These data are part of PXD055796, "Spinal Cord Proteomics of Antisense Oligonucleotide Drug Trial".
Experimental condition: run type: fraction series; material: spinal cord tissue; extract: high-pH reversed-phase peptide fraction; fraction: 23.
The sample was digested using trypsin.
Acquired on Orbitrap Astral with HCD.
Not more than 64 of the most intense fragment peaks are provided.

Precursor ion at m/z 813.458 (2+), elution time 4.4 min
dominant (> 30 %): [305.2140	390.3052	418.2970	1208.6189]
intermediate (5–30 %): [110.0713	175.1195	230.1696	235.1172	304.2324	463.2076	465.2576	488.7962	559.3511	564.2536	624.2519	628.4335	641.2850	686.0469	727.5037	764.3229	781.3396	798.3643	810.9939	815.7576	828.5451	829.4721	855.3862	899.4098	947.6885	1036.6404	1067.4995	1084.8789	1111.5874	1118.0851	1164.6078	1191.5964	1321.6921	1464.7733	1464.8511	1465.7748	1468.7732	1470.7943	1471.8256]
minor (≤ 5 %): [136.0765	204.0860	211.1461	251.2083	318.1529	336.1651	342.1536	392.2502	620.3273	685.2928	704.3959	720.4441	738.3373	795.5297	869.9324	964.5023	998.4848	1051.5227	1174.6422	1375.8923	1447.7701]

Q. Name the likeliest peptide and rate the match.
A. [TMTpro]-LPLVTPHTQC[Carbamidomethyl]R (0.99)

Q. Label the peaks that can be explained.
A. 110.0713 immonium H; 175.1195 y_1; 235.1172 int(PH); 305.2140 cleaved tag; 318.1529 int(TPH-H2O); 336.1651 int(TPH); 342.1536 y_5-H2O²⁺; 390.3052 a_1; 418.2970 b_1; 463.2076 y_3; 564.2536 y_4; 624.2519 int(PHTQC[Carbamidomethyl]); 628.4335 b_3; 727.5037 b_4; 781.3396 y_6-NH3; 798.3643 y_6; 828.5451 b_5; 899.4098 y_7; 998.4848 y_8; 1191.5964 y_10-NH3; 1208.6189 y_10